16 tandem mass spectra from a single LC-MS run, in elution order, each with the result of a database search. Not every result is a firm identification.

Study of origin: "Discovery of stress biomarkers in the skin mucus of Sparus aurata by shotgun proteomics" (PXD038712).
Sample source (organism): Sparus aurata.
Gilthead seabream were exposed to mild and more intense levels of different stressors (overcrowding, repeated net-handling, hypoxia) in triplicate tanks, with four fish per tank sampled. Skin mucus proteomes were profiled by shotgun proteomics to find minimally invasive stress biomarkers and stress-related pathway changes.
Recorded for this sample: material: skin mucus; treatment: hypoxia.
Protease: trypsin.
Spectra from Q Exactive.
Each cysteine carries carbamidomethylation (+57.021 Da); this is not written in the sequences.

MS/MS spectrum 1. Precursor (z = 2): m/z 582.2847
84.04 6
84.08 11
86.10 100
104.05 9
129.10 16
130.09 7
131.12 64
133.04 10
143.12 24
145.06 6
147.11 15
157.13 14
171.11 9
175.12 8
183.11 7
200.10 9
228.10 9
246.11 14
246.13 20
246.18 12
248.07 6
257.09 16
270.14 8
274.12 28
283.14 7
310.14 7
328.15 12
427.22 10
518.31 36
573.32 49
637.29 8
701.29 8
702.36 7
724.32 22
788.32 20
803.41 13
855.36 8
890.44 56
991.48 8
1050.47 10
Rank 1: LCSTEPTEVK, probability 0.99
Identified fragments:
  84.04 imm. E-H2O
  84.08 imm. K-NH3
  86.10 imm. L/I
  129.10 y(1)-H2O
  130.09 y(1)-NH3
  133.04 imm. C(cam)
  147.11 y(1)
  246.13 a(2)
  246.18 y(2)
  248.07 int CS
  274.12 b(2)
  310.14 int TEP-H2O
  328.15 int TEP
  427.22 int PTEV
  573.32 y(5)
  702.36 y(6)
  803.41 y(7)
  890.44 y(8)
  1050.47 y(9)

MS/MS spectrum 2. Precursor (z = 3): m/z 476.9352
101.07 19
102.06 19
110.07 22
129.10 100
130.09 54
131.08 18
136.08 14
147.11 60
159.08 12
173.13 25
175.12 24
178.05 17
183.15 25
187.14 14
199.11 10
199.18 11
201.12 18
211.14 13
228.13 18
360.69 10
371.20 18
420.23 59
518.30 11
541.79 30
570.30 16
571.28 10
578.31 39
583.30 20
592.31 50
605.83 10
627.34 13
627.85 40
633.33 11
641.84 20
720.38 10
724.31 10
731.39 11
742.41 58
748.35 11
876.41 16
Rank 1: RVDAENRLQTVK, probability 0.90
Identified fragments:
  101.07 imm. Q
  102.06 imm. E
  129.10 y(1)-H2O
  130.09 y(1)-NH3
  147.11 y(1)
  371.20 b(3)
  541.79 b(9)++
  571.28 b(5)
  578.31 y(10)-H2O++
  583.30 b(10)-H2O++
  592.31 b(10)++
  627.85 y(11)-H2O++
  633.33 b(11)-NH3++
  641.84 b(11)++

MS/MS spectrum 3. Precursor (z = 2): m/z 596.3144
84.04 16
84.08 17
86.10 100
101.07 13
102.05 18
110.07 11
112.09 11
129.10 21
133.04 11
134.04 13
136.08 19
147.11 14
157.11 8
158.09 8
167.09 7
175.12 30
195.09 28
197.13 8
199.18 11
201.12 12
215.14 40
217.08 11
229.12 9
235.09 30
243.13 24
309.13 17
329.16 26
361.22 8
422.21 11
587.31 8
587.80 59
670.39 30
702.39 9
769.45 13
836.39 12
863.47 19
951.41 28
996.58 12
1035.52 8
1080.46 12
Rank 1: RGDFLISNNR, probability 0.90
Identified fragments:
  86.10 imm. L/I
  112.09 imm. R-NH3
  157.11 y(1)-H2O
  158.09 y(1)-NH3
  175.12 y(1)
  329.16 b(3)
  587.31 prec-H2O++
  587.80 prec-NH3++
  702.39 b(6)
  863.47 y(7)
  1035.52 y(9)
Probably co-isolated: IEDSCIDVSR, 2+, precursor 597.28. Ions: b(2) 243.13, y(3) 361.22, y(7) 836.39, y(8) 951.41, y(9) 1080.46

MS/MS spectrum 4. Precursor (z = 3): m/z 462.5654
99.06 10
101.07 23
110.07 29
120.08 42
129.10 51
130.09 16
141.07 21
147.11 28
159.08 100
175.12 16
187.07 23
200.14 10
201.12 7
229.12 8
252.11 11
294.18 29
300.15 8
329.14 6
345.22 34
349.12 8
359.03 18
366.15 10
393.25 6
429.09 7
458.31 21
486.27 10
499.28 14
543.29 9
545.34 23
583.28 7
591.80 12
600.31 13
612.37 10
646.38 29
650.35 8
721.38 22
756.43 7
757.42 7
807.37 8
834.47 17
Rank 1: DANGGHLAEQVFK, probability 0.99
Identified fragments:
  101.07 imm. Q
  110.07 imm. H
  120.08 imm. F
  129.10 y(1)-H2O
  130.09 y(1)-NH3
  147.11 y(1)
  159.08 a(2)
  187.07 b(2)
  252.11 int GGH
  294.18 y(2)
  329.14 int AEQ
  366.15 int NGGH
  393.25 y(3)
  486.27 y(8)++
  543.29 y(10)++
  591.80 y(11)-NH3++
  600.31 y(11)++
  650.35 y(5)
  721.38 y(6)
  834.47 y(7)

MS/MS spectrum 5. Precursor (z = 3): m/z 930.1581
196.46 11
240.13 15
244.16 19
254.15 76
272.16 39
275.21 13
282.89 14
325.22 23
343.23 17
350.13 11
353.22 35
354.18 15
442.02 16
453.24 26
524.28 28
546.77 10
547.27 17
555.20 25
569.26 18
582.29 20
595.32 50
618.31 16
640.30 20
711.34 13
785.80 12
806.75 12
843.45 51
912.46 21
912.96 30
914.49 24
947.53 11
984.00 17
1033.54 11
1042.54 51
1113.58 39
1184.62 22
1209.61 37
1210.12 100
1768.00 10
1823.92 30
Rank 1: LASVPAGGAVAAPSAAGGGAAAAGAAPAAAEEKK, probability 0.90
Identified fragments:
  240.13 int AAP
  244.16 a(3)
  254.15 b(3)-H2O
  272.16 b(3)
  275.21 y(2)
  353.22 b(4)-H2O
  354.18 int PAGGA
  453.24 int PAGGAV
  843.45 y(8)
  912.46 y(22)++
  912.96 y(22)++ isotope
  914.49 y(9)
  947.53 b(12)-H2O
  1042.54 y(11)
  1113.58 y(12)
  1184.62 y(13)
  1209.61 y(30)++
  1210.12 y(30)++ isotope
  1823.92 y(22)

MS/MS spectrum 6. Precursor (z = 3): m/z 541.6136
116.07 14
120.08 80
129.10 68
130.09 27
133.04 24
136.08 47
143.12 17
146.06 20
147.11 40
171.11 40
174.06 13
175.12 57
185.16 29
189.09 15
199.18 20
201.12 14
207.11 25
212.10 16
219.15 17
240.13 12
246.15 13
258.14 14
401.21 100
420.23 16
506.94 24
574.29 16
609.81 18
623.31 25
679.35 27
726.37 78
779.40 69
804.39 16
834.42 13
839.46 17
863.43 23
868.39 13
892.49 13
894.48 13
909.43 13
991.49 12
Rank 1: LGSFAGVQHPIDPER, probability 0.99
Identified fragments:
  120.08 imm. F
  143.12 a(2)
  171.11 b(2)
  175.12 y(1)
  240.13 b(3)-H2O
  258.14 b(3)
  401.21 y(3)
  574.29 y(10)++
  609.81 y(11)++
  726.37 y(6)
  863.43 y(7)
  991.49 y(8)

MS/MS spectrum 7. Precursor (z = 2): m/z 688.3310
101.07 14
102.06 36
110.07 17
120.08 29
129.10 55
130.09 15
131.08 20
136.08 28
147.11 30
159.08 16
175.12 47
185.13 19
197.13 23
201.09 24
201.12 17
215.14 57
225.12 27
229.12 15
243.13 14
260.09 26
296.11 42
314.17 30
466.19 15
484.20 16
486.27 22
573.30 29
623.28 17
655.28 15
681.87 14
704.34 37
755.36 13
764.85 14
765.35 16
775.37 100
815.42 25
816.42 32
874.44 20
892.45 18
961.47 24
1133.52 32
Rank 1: ELGDSVAMSPVDR, probability 0.99
Identified fragments:
  102.06 a(1)
  175.12 y(1)
  197.13 int PV
  215.14 a(2)
  225.12 b(2)-H2O
  243.13 b(2)
  260.09 int GDS
  484.20 b(5)-H2O
  486.27 y(4)
  573.30 y(5)
  704.34 y(6)
  775.37 y(7)
  874.44 y(8)
  961.47 y(9)
  1133.52 y(11)

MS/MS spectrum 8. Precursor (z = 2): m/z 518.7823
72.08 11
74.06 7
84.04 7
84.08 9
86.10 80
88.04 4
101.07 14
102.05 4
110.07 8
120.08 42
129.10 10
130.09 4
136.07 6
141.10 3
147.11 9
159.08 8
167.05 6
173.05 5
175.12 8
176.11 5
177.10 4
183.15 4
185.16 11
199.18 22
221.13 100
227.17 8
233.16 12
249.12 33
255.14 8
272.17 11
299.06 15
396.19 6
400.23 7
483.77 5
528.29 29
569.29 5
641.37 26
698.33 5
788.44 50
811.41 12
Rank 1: TFFIQQPR, probability 0.99
Identified fragments:
  74.06 a(1)
  84.04 imm. Q-NH3
  86.10 imm. L/I
  101.07 imm. Q
  120.08 imm. F
  175.12 y(1)
  221.13 a(2)
  249.12 b(2)
  255.14 y(2)-NH3
  272.17 y(2)
  396.19 b(3)
  400.23 y(3)
  528.29 y(4)
  641.37 y(5)
  788.44 y(6)

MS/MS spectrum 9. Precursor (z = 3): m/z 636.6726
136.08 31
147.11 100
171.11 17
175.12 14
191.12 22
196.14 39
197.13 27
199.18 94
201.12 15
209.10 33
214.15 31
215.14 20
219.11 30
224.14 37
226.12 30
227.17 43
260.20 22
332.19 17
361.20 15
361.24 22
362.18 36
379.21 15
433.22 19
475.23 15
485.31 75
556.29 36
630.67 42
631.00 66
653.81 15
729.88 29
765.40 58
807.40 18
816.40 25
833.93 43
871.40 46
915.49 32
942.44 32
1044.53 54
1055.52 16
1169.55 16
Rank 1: QLHAMVEQLRPEDTIK, probability 0.90
Identified fragments:
  147.11 y(1)
  197.13 int TI-H2O
  209.10 int HA
  214.15 a(2)
  215.14 int TI
  224.14 b(2)-H2O
  260.20 y(2)
  361.20 b(3)-H2O
  361.24 y(3)
  362.18 b(3)-NH3
  379.21 b(3)
  433.22 b(4)-NH3
  556.29 y(14)+++
  630.67 prec-H2O+++
  631.00 prec-NH3+++
  729.88 y(12)++
  765.40 y(13)++
  816.40 b(14)-NH3++
  833.93 y(14)++

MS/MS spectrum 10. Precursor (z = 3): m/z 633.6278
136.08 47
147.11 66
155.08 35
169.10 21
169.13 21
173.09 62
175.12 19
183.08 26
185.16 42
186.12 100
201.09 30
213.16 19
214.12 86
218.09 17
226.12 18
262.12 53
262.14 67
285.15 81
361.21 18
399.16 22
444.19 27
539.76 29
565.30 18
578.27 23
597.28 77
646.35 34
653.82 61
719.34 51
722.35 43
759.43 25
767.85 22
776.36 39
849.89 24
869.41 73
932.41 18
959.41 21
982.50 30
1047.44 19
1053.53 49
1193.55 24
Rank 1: EAFNMIDQNRDGFVDK, probability 0.99
Identified fragments:
  147.11 y(1)
  173.09 a(2)
  183.08 b(2)-H2O
  201.09 b(2)
  262.12 int FN
  262.14 y(2)
  361.21 y(3)
  444.19 b(4)-H2O
  539.76 y(9)++
  565.30 y(5)
  597.28 y(10)++
  653.82 y(11)++
  719.34 y(12)++
  767.85 y(13)-NH3++
  776.36 y(13)++
  849.89 y(14)++
  1193.55 y(10)
Probably co-isolated: NVAIFGATGMTGK, 2+, precursor 633.83. Ions: b(2) 214.12, b(3) 285.15, y(8) 722.35, y(9) 869.41, y(10) 982.50, y(11) 1053.53

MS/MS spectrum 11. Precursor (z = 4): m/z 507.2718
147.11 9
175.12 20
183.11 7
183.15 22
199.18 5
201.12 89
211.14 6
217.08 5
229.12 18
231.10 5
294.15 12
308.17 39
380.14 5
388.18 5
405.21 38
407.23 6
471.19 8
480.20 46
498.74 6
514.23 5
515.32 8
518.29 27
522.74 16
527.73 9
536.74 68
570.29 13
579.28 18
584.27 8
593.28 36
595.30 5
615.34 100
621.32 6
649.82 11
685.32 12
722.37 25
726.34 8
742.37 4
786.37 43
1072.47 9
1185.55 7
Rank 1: CKTESHTDLILLPITER, probability 0.99
Identified fragments:
  175.12 y(1)
  183.15 int LP-CO
  201.12 int DL-CO
  211.14 int LP
  217.08 int ES
  229.12 int DL
  231.10 int TE
  308.17 y(5)++
  388.18 y(3)-NH3
  405.21 y(3)
  471.19 b(8)-H2O++
  480.20 b(8)++
  518.29 y(4)
  527.73 b(9)-H2O++
  536.74 b(9)++
  584.27 b(10)-H2O++
  593.28 b(10)++
  615.34 y(5)
  649.82 b(11)++
  1072.47 b(9)
  1185.55 b(10)

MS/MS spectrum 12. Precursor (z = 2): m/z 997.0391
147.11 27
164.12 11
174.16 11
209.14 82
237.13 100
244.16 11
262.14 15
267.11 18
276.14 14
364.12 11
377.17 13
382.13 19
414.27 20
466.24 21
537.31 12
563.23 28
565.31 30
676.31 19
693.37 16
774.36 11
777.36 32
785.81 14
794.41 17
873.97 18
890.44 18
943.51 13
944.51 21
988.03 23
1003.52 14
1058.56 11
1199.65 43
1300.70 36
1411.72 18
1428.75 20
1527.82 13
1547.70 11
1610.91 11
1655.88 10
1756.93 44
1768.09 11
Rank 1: HVTQVQTPVLLTLGEDDK, probability 0.90
Identified fragments:
  147.11 y(1)
  209.14 a(2)
  237.13 b(2)
  262.14 y(2)
  377.17 y(3)
  466.24 b(4)
  537.31 a(5)
  563.23 y(5)
  565.31 b(5)
  676.31 y(6)
  693.37 b(6)
  777.36 y(7)
  794.41 b(7)
  890.44 y(8)
  988.03 prec-H2O++
  1003.52 y(9)
  1199.65 y(11)
  1300.70 y(12)
  1411.72 y(13)-NH3
  1428.75 y(13)
  1527.82 y(14)
  1655.88 y(15)
  1756.93 y(16)

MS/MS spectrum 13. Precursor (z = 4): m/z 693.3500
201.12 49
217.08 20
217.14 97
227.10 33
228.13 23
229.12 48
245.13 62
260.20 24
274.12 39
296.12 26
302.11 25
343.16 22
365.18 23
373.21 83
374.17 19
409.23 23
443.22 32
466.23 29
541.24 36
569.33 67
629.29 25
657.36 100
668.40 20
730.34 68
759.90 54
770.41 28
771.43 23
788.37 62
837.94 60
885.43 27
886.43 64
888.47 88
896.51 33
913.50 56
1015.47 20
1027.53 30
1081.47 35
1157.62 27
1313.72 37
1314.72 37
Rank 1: ALNKRPELYLDPESEEGVTYTSMK, probability 0.90
Identified fragments:
  365.18 y(3)
  466.23 y(4)
  629.29 y(5)
  657.36 b(11)++
  730.34 y(6)
  770.41 b(13)++
  886.43 y(8)
  1015.47 y(9)
  1313.72 b(11)
  1314.72 b(11) isotope
Probably co-isolated: VENFDLVPVPEK, 2+, precursor 693.37. Ions: b(2) 229.12, b(3) 343.16, y(3) 373.21, y(5) 569.33, y(6) 668.40, y(8) 896.51, y(10) 1157.62

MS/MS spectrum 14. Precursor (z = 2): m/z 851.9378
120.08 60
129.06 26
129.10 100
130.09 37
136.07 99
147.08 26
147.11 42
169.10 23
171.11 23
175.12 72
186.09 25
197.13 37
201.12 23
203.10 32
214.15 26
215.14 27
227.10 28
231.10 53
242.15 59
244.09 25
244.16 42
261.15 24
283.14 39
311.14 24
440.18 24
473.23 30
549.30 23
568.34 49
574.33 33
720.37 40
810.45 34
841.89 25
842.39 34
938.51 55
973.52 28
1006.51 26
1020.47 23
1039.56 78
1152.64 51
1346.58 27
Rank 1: SMANFLTGAHVTINAR, probability 0.90
Identified fragments:
  120.08 imm. F
  175.12 y(1)
  574.33 y(5)
  810.45 y(7)
  938.51 y(9)
  1039.56 y(10)
  1152.64 y(11)

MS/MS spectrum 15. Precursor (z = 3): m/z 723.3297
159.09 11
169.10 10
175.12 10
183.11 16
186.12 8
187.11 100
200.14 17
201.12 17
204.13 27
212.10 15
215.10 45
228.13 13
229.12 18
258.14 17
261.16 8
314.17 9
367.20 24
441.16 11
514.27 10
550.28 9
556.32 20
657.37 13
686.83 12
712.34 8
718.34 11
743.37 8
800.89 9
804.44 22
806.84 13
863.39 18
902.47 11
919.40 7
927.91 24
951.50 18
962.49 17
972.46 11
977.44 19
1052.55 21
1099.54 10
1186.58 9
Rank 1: DVVEINNFREDCYFYGK, probability 0.90
Identified fragments:
  186.12 y(2)-H2O
  187.11 a(2)
  200.14 int IN-CO
  201.12 int VE-CO
  204.13 y(2)
  215.10 b(2)
  228.13 int IN
  229.12 int VE
  314.17 b(3)
  367.20 y(3)
  514.27 y(4)
  806.84 y(12)++
  863.39 y(13)++
  919.40 y(14)-NH3++
  927.91 y(14)++
  977.44 y(15)++
Probably co-isolated: GTAYTFFTPGNLR, 2+, precursor 722.87. Ions: y(1) 175.12, y(5) 556.32, y(6) 657.37, y(7) 804.44, y(8) 951.50, y(9) 1052.55

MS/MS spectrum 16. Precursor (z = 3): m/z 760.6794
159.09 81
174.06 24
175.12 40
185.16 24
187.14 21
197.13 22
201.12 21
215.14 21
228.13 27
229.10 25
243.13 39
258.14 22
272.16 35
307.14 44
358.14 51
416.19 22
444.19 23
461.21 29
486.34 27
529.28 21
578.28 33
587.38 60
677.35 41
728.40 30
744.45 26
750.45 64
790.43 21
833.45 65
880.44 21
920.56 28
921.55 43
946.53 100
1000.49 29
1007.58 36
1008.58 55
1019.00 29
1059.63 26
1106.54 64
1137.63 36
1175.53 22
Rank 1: (ac)-MEWTPMEINPEMLNMLMK, probability 0.60
Identified fragments:
  159.09 imm. W
  174.06 b(1)
  880.44 y(7)
  1106.54 y(9)
Probably co-isolated: TGIILNLATELESGLYTVVLR, 3+, precursor 759.10. Ions: y(1) 175.12, b(3) 272.16, y(4) 486.34, y(5) 587.38, y(6) 750.45, y(8) 920.56, y(9) 1007.58